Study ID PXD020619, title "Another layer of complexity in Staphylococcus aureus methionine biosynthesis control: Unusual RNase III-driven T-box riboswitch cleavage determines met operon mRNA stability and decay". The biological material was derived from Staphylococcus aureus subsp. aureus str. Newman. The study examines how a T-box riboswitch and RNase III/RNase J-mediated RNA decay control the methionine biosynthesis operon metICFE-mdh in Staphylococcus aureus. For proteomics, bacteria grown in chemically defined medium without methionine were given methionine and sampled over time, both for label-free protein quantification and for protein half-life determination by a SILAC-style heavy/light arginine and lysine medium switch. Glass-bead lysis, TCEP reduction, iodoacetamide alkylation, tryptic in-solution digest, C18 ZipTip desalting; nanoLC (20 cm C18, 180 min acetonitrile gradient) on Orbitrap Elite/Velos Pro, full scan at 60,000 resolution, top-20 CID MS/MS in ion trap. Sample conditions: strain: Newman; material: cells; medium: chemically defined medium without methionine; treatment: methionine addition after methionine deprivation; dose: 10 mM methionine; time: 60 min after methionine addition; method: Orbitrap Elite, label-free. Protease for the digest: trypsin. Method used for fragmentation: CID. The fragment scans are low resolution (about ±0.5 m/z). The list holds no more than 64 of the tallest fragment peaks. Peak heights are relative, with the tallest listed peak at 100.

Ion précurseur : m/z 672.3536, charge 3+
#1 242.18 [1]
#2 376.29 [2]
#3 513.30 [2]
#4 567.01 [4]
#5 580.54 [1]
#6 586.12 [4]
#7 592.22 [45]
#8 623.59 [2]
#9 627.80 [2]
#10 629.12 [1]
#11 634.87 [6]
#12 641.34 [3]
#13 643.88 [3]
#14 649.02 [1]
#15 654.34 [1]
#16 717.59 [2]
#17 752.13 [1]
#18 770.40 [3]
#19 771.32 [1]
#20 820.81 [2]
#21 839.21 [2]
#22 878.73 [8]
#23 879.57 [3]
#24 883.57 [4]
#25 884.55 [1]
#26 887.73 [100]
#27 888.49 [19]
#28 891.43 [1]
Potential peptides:
  IKPNEHTQAIIEQHGGSR (very strong)
Calculated mass: 2014.0344 Da
Error: +2.2 ppm
Intensity explained: 77%
Bond coverage: 7 of 17
Organism: Staphylococcus aureus
Precursor neutral mass: 2014.039 Da
Assigned peaks:
ion	m/z
b2	242.18
y4	376.29
y5	513.30
b10^2	567.01
y16^3	592.22
b11^2	623.59
y17^3	634.87
y6	641.34
y7	770.40
y7 isotope	771.32
y8	883.57
y8 isotope	884.55
y16^2	887.73